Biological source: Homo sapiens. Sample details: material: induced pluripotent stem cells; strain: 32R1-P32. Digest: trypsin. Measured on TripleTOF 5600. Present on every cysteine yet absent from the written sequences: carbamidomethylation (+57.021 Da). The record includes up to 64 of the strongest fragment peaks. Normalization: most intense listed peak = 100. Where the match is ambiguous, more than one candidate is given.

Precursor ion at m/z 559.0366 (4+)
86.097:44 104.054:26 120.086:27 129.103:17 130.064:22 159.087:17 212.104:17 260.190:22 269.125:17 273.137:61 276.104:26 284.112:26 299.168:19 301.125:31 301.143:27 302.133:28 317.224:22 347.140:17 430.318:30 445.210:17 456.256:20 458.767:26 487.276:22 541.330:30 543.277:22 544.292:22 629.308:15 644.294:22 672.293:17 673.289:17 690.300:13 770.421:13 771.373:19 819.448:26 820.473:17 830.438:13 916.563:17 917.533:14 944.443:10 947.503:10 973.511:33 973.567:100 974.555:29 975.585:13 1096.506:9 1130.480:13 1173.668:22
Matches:
1. NWIEEVTGMSIGPNFQLGLK [strong]
Mods: none
Chemical formula: C101H157N25O30S
Calculated monoisotopic mass: 2232.1249 Da
Mass error: -3.4 ppm
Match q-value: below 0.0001
Protein: Calponin-3 (CNN3, Q15417)
Ion assignments: a2 at 273.14, imm(L/I) at 86.10, b2 at 301.13, y5-NH3 at 541.33, imm(M) at 104.05, int GMS at 276.10, y8^2 at 458.77, y3 at 317.22, y9^2 at 487.28, y11 at 1173.67, b6 at 771.37, y1-H2O at 129.10, int GPN at 269.13, b5 at 672.29, b10-NH3 at 1130.48